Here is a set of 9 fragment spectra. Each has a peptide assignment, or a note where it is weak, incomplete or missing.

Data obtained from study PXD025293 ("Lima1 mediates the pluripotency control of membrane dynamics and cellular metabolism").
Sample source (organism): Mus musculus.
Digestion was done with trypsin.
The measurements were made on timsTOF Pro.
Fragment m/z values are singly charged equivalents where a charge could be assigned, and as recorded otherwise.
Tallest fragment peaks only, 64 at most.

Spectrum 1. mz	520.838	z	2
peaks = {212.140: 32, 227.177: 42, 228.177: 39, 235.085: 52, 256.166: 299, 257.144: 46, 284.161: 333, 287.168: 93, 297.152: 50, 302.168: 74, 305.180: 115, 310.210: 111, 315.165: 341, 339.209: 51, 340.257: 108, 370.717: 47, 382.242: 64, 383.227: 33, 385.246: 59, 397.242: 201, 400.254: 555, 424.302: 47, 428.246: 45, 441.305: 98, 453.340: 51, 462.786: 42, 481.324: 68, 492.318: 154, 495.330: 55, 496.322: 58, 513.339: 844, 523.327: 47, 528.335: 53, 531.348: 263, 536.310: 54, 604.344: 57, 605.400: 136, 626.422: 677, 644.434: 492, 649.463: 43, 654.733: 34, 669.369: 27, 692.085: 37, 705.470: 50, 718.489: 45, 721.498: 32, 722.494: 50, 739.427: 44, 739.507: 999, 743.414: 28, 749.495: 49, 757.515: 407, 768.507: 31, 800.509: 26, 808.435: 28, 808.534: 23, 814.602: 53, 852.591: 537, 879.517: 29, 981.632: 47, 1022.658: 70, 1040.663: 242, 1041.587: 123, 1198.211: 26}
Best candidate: unidentified
Neutral mass: 1039.661 Da

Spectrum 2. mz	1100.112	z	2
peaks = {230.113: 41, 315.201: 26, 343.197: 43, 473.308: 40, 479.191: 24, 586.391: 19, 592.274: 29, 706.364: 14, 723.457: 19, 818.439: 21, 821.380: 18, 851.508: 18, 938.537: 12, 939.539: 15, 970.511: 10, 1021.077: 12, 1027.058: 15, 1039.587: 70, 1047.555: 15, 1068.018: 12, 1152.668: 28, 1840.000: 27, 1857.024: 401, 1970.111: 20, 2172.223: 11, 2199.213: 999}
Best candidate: SAAIPYW[Dioxidation]LLLTSQHLNVIK (prob. 85%) / none of these (prob. 15%)
Intensity explained: 97%; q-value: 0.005; Neutral mass: 2198.209 Da; Order not fixed by the main ion series: S1-A2, P5-W7, N16-V17
Ion assignments:
m/z 230.113: b3+
m/z 315.201: a4+
m/z 343.197: b4+
m/z 473.308: y4+
m/z 479.191: internal PYW[Dioxidation]
m/z 586.391: y5+
m/z 592.274: internal IPYW[Dioxidation]
m/z 723.457: y6+
m/z 818.439: internal PYW[Dioxidation]LLL
m/z 821.380: b7+
m/z 851.508: y7+
m/z 938.537: y8+
m/z 970.511: b17++
m/z 1021.077: y17++
m/z 1027.058: b18++
m/z 1039.587: y9+
m/z 1047.555: b9+
m/z 1152.668: y10+
m/z 1840.000: y15-NH3+
m/z 1857.024: y15+
m/z 1970.111: y16+
m/z 2199.213: parent+

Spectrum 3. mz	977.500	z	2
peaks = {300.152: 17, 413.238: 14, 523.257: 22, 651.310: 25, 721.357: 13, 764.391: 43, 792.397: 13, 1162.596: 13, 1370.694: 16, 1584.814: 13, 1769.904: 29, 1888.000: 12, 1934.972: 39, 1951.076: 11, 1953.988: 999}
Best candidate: SPGGATIHALHFLESGGFR (prob. 90%)
Intensity explained: 87%; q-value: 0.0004; Neutral mass: 1952.985 Da; Order not fixed by the main ion series: S1-P2, G3-A5, T6-I7, L10-E14, S15-R19
Ion assignments:
m/z 523.257: y5+
m/z 721.357: b8+
m/z 792.397: b9+
m/z 1162.596: y10+
m/z 1370.694: y12+
m/z 1584.814: y14+
m/z 1769.904: y17+
m/z 1953.988: parent+

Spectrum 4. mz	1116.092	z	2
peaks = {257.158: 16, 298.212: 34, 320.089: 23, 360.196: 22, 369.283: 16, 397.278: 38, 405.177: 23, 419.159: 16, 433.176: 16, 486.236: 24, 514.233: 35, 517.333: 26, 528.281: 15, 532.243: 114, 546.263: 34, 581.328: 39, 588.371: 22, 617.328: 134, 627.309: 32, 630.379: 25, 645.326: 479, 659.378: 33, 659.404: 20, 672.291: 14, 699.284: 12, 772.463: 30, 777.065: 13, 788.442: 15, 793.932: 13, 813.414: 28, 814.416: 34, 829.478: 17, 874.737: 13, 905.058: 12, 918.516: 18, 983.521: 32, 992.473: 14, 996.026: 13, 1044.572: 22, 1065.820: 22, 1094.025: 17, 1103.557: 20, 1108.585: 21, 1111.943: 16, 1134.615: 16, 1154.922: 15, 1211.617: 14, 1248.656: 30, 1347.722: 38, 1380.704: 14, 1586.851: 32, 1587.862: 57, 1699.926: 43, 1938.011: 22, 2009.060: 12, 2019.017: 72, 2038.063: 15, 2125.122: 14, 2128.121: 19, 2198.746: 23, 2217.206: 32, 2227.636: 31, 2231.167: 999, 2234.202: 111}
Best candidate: LVM[Oxidation]GDIPAAVNAFQEAASLLGK (prob. 99%)
Intensity explained: 73%; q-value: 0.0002; Neutral mass: 2230.169 Da; Order not fixed by the main ion series: L1-V2, G4-D5, P7-A8, A12-Q14, S18-K22
Ion assignments:
m/z 320.089: internal M[Oxidation]GD
m/z 360.196: b3+
m/z 405.177: internal FQE
m/z 419.159: internal VM[Oxidation]GD
m/z 433.176: internal M[Oxidation]GDI
m/z 514.233: b5-H2O+
m/z 517.333: y5+
m/z 532.243: b5+
m/z 581.328: b6-CH4SO+
m/z 588.371: y6+
m/z 617.328: a6+
m/z 627.309: b6-H2O+
m/z 645.326: b6+
m/z 659.404: y7+
m/z 788.442: y8+
m/z 793.932: y16++
m/z 813.414: b8+
m/z 983.521: b10+
m/z 1134.615: y11+
m/z 1248.656: y12+
m/z 1347.722: y13+
m/z 1586.851: y16+
m/z 1587.862: y16+ isotope
m/z 1699.926: y17+
m/z 2019.017: y20+
m/z 2231.167: parent+

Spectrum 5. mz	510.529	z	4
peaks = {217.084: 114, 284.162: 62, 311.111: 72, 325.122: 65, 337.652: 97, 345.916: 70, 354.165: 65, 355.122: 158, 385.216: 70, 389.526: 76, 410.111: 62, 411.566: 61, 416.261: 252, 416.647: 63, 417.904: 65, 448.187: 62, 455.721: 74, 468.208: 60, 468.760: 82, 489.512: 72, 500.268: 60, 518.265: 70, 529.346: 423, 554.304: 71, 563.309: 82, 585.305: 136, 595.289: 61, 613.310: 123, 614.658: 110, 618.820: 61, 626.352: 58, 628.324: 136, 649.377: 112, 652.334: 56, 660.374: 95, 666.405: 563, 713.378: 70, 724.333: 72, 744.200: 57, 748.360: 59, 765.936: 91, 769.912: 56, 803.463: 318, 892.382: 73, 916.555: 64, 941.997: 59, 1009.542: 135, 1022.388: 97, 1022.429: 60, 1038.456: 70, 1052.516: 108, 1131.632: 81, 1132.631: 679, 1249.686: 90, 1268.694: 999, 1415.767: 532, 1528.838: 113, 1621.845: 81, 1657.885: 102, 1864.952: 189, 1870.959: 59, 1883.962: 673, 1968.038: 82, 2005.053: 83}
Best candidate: AIS[Dehydrated]EQLFHSQIHHLQIR (prob. 55%) / AISE[Dehydrated]QLFHSQIHHLQIR (prob. 30%) / none of these (prob. 15%)
The fragments leave the site open.
Neutral mass: 2038.087 Da
Ion assignments, taking the likeliest candidate:
m/z 416.261: y3+
m/z 529.346: y4+
m/z 618.820: b11++
m/z 649.377: y5-NH3+
m/z 666.405: y5+
m/z 803.463: y6+
m/z 916.555: y7+
m/z 1131.632: y9+
m/z 1268.694: y10+
m/z 1415.767: y11+
m/z 1528.838: y12+
m/z 1864.952: b16+
m/z 1968.038: y16+

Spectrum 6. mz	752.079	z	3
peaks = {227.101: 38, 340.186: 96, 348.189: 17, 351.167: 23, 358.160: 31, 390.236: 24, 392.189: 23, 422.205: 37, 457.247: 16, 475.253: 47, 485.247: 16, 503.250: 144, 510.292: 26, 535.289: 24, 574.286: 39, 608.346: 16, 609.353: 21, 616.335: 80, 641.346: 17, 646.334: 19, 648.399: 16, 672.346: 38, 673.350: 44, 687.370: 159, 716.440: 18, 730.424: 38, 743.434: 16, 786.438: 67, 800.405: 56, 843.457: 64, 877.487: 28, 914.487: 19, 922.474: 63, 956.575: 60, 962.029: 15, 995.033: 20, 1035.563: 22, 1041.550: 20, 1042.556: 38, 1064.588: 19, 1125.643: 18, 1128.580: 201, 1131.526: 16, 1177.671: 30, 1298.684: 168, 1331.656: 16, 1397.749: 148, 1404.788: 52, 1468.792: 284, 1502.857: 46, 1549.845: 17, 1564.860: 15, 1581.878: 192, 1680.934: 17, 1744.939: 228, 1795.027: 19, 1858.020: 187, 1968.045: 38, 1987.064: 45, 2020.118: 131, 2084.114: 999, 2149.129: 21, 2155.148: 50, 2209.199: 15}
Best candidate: VAPELYIAVGISGAIQHLAGM[Oxidation]K (prob. 99%)
Intensity explained: 83%; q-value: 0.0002; Neutral mass: 2253.215 Da; Order not fixed by the main ion series: G10-I11, G13-A14, G20-K22
Ion assignments:
m/z 227.101: internal PE
m/z 340.186: internal PEL
m/z 348.189: internal YIA
m/z 351.167: y3+
m/z 390.236: internal LYI
m/z 392.189: y7-NH3++
m/z 422.205: y4+
m/z 457.247: y8++
m/z 503.250: internal PELY
m/z 510.292: b5+
m/z 535.289: y5+
m/z 608.346: y6-CH4SO+
m/z 616.335: internal PELYI
m/z 672.346: y6+
m/z 673.350: b6+
m/z 687.370: internal PELYIA
m/z 786.438: b7+
m/z 800.405: y7+
m/z 1041.550: y10+
m/z 1042.556: y20++
m/z 1064.588: y11-CH4SO+
m/z 1128.580: y11+
m/z 1177.671: y12-CH4SO+
m/z 1298.684: y13+
m/z 1397.749: y14+
m/z 1404.788: y15-CH4SO+
m/z 1468.792: y15+
m/z 1564.860: b16-H2O+
m/z 1581.878: y16+
m/z 1680.934: y17-CH4SO+
m/z 1744.939: y17+
m/z 1858.020: y18+
m/z 1987.064: y19+
m/z 2020.118: y20-CH4SO+
m/z 2084.114: y20+
m/z 2155.148: y21+

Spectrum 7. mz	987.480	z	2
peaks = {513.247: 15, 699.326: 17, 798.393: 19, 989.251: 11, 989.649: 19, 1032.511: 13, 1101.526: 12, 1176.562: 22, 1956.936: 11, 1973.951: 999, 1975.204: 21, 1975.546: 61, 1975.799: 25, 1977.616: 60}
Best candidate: HVEFWVGSPSTTEGWVR (prob. 90%)
Intensity explained: 84%; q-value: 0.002; Neutral mass: 1972.945 Da; Order not fixed by the main ion series: H1-F4, G7-S8, P9-R17
Ion assignments:
m/z 513.247: b4+
m/z 699.326: b5+
m/z 798.393: b6+
m/z 1032.511: y9+
m/z 1101.526: y10-H2O+
m/z 1176.562: y11+
m/z 1973.951: parent+

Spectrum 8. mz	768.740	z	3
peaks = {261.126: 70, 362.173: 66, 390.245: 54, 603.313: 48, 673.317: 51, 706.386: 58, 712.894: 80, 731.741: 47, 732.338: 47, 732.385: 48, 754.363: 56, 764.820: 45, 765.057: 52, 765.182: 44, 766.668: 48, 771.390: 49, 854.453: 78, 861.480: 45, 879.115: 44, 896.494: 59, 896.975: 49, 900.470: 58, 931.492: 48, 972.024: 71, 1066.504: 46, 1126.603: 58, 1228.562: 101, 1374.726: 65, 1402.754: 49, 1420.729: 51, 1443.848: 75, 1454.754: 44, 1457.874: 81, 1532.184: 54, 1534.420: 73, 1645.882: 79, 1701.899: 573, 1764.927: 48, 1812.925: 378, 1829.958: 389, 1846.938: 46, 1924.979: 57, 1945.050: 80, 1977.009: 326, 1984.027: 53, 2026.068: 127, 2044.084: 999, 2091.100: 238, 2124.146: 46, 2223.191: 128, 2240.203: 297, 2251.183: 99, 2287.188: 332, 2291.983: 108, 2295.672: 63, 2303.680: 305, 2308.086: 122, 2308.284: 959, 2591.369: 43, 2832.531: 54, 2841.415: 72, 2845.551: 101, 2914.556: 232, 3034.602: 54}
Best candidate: LM[Oxidation]TLQGLEYLHQHWILHR (prob. 85%) / none of these (prob. 15%)
Intensity explained: 34%; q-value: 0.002; Neutral mass: 2303.198 Da; Order not fixed by the main ion series: L1-M2, G6-E8, Y9-L10, H11-Q12, H13-R18
Ion assignments:
m/z 261.126: b2+
m/z 362.173: b3+
m/z 603.313: b5+
m/z 861.480: y6+
m/z 972.024: y15++
m/z 1126.603: y8+
m/z 1402.754: y10+
m/z 1701.899: y13+
m/z 1812.925: y14-NH3+
m/z 1829.958: y14+
m/z 2026.068: y16-H2O+
m/z 2044.084: y16+

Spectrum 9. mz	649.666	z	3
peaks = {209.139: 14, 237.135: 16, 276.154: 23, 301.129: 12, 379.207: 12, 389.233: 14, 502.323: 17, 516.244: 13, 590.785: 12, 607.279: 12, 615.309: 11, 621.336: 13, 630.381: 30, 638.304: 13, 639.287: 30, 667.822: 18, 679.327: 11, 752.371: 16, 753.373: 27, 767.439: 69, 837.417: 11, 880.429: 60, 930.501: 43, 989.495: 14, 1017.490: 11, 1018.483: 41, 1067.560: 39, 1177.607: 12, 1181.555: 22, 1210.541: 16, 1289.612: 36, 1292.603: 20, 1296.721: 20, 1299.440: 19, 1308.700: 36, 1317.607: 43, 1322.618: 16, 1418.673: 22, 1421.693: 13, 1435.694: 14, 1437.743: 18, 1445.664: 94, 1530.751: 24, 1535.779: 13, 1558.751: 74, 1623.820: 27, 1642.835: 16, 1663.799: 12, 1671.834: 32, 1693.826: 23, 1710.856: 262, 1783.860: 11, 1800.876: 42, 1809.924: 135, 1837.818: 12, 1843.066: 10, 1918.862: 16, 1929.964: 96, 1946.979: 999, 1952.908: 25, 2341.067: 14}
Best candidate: HVSWELQHYHQLLEK (prob. 99%)
Intensity explained: 81%; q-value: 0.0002; Neutral mass: 1945.976 Da; Order not fixed by the main ion series: none
Ion assignments:
m/z 209.139: a2+
m/z 237.135: b2+
m/z 276.154: y2+
m/z 301.129: internal HY
m/z 379.207: internal LQH
m/z 502.323: y4+
m/z 516.244: internal SWEL
m/z 590.785: b9++
m/z 630.381: y5+
m/z 639.287: b5+
m/z 752.371: b6+
m/z 767.439: y6+
m/z 880.429: b7+
m/z 930.501: y7+
m/z 989.495: a8+
m/z 1017.490: b8+
m/z 1067.560: y8+
m/z 1177.607: y9-H2O+
m/z 1289.612: a10+
m/z 1308.700: y10+
m/z 1317.607: b10+
m/z 1437.743: y11+
m/z 1445.664: b11+
m/z 1530.751: a12+
m/z 1558.751: b12+
m/z 1623.820: y12+
m/z 1671.834: b13+
m/z 1693.826: y13-NH3+
m/z 1710.856: y13+
m/z 1783.860: b14-NH3+
m/z 1800.876: b14+
m/z 1809.924: y14+
m/z 1946.979: parent+